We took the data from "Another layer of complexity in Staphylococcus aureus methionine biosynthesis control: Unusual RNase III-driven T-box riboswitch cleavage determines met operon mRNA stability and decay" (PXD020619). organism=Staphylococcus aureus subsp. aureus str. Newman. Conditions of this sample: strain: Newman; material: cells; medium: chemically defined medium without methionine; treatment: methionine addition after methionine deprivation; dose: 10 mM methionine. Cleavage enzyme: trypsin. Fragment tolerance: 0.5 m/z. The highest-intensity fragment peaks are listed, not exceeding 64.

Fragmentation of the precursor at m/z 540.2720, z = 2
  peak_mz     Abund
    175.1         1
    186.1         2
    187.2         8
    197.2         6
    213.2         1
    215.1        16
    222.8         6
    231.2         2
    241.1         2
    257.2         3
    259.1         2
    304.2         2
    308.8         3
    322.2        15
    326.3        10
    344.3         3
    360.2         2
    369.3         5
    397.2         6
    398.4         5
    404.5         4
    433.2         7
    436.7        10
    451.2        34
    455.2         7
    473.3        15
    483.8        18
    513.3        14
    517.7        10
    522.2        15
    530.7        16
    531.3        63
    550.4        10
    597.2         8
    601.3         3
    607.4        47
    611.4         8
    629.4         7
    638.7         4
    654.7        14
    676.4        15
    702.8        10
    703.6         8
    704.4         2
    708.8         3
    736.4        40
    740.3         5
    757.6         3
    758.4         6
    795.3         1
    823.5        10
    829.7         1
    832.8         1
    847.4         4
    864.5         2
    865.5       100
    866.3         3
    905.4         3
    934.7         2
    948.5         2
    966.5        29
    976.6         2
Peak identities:
m/z 175.1: y1+
m/z 322.2: y2+
m/z 451.2: y3+
m/z 550.4: y4+
m/z 607.4: y5+
m/z 736.4: y6+
m/z 865.5: y7+
m/z 966.5: y8+
m/z 483.8: y8++
m/z 215.1: b2+
m/z 344.3: b3+
m/z 473.3: b4+
m/z 629.4: b6+
m/z 758.4: b7+
m/z 905.4: b8+
m/z 304.2: y2-H2O+
m/z 847.4: y7-H2O+
m/z 948.5: y8-H2O+
m/z 197.2: b2-H2O+
m/z 326.3: b3-H2O+
m/z 455.2: b4-H2O+
m/z 611.4: b6-H2O+
m/z 740.3: b7-H2O+
m/z 187.2: a2+
m/z 601.3: a6+
m/z 531.3: parent-H2O++
m/z 866.3: y7+ isotope
Best candidate: ITEEGVEFR (99%)
Mods: none
Monoisotopic mass: 1078.5295 Da
Precursor error: -0.0 ppm
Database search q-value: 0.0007
Protein: Queuine tRNA-ribosyltransferase (tgt, A6QHI1)
Position in protein: 109-117
Species: Staphylococcus aureus
Residues whose order the peaks leave open: none